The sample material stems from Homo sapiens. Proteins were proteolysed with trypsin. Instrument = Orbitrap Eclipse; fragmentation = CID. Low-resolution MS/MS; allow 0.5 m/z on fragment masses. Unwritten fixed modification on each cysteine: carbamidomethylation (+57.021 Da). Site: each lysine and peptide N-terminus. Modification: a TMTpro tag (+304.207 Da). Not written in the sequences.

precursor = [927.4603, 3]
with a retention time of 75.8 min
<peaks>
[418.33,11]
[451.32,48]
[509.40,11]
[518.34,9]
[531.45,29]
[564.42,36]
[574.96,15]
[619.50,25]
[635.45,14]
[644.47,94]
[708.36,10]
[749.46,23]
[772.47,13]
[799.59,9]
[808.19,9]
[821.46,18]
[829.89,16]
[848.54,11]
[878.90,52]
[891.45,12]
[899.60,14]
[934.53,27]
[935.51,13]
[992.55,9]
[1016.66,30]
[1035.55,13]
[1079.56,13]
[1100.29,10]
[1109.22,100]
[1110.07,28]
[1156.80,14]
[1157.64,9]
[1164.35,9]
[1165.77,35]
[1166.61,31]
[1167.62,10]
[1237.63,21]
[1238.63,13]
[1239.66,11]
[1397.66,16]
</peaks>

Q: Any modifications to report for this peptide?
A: None.

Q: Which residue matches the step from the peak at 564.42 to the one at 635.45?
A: Observed difference: 71.03. Matching residue: alanine (A). Residue mass: 71.04.

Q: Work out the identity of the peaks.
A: 451.32 y1 +K, 564.42 y2 +L, 635.45 y3 +A, 749.46 y4 +N, 992.55 y6 +NE, 1079.56 y7 +S, 1239.66 y8 +C, 772.47 y11^2 +CGS, 808.19 y12^2 +A, 708.36 b4, 821.46 b5 +L, 934.53 b6 +I, 1035.55 b7 +T, 518.34 b7^2, 1237.63 b9 +MA, 619.50 b9^2, 1397.66 b10 +C, 1016.66 b16^2, 1109.22 b18^2 +NA, 1165.77 b19^2 +L, 935.51 b6 M+1, 1238.63 b9 M+1

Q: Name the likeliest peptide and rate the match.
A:
  GMSQLITMACGSCSNENALK, confident

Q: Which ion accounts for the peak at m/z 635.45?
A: You are looking at y3 at m/z 635.45, which corresponds to the last 3 residues (ALK), charge 1+.